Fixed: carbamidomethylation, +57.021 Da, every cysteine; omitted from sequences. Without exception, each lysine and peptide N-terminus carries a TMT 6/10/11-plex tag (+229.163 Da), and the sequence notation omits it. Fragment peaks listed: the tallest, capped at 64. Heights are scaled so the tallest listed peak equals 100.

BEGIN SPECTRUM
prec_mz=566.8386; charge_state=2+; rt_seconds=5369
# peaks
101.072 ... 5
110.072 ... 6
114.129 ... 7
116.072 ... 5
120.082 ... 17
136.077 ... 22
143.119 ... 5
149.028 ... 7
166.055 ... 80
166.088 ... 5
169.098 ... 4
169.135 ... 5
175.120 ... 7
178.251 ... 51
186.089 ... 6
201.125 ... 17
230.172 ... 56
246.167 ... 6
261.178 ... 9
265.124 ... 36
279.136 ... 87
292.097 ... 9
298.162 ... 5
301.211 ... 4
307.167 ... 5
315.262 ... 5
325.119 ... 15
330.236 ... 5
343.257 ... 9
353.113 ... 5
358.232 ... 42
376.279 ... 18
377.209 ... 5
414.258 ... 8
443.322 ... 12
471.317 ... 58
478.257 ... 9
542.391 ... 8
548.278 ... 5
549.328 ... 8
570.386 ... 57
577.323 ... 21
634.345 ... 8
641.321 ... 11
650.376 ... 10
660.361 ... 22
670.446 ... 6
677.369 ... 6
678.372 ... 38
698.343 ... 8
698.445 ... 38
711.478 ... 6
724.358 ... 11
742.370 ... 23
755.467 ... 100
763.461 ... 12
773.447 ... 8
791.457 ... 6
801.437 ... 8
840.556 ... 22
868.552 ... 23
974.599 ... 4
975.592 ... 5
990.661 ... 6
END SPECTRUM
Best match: QLVQGIVM(+15.99), probability 99%
Theoretical neutral mass: 1131.6525 Da
Precursor mass error: +9.0 ppm
Intensity explained: 50%
Cleavages seen: 7 of 7
Species: Desulfitobacterium hafniense
Precursor neutral mass: 1131.663 Da
Ions assigned: 166.055 [y1] | 265.124 [y2] | 358.232 [b1] | 471.317 [b2] | 570.386 [b3] | 698.445 [b4] | 755.467 [b5] | 868.552 [b6] | 201.125 [y2-CH4SO] | 330.236 [a1] | 443.322 [a2] | 542.391 [a3] | 670.446 [a4] | 840.556 [a6] | 186.089 [int QG] | 101.072 [immonium Q] | 230.172 [tag ion]

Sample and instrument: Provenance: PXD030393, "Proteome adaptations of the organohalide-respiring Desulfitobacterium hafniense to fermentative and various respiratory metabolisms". Source organism: Desulfitobacterium hafniense DCB-2. Sample details: strain: DCB-2; material: cells; extract: OFF-Gel peptide fraction; fraction: 06. The digesting enzyme was trypsin. For these measurements the instrument was Orbitrap Fusion Lumos and fragmentation was done by HCD.